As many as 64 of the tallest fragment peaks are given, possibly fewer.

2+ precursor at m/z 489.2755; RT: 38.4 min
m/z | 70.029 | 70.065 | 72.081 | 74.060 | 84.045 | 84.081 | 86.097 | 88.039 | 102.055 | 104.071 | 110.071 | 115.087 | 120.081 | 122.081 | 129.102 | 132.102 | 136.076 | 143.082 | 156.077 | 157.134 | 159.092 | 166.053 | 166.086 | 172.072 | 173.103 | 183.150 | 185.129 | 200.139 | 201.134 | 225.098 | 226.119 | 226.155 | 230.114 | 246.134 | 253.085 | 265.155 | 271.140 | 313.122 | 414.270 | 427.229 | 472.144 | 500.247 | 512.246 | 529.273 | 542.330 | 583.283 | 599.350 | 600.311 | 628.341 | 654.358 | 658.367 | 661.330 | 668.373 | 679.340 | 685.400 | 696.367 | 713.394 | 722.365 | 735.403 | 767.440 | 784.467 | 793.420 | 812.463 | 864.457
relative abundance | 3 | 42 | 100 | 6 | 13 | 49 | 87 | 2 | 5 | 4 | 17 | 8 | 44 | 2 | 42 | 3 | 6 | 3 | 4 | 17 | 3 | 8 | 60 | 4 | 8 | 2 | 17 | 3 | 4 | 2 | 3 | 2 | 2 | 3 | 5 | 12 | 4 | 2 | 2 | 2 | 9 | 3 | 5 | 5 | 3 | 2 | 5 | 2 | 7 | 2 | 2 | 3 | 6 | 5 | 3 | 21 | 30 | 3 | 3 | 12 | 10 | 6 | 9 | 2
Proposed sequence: LAKTQGNVF, near certain, 99%
Monoisotopic mass: 976.5342 Da
Precursor error: +2.3 ppm
Explained intensity: 67%
Bond coverage: 7 of 8
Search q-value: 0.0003
Organism: Homo sapiens
Neutral mass: 976.536 Da
Annotated peaks: 72.081 -> Imm-V, 86.097 -> Imm-L/I, 166.086 -> y1, 84.081 -> Imm-K-NH3, 120.081 -> Imm-F, 713.394 -> b7, 696.367 -> b7-NH3, 185.129 -> b2, 157.134 -> a2, 84.045 -> Imm-Q-NH3, 265.155 -> y2, 784.467 -> a8, 812.463 -> b8, 74.060 -> Imm-T, 793.420 -> y7, 599.350 -> b6, 271.140 -> int. GNV, 172.072 -> int. GN, 200.139 -> int. AK, 685.400 -> a7, 542.330 -> b5, 864.457 -> y8, 230.114 -> int. TQ, 414.270 -> b4

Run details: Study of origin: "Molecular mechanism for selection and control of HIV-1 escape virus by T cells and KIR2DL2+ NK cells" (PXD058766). Species in the dataset: Homo sapiens and Human immunodeficiency virus 1. Protease: none. Instrument | Q Exactive HF.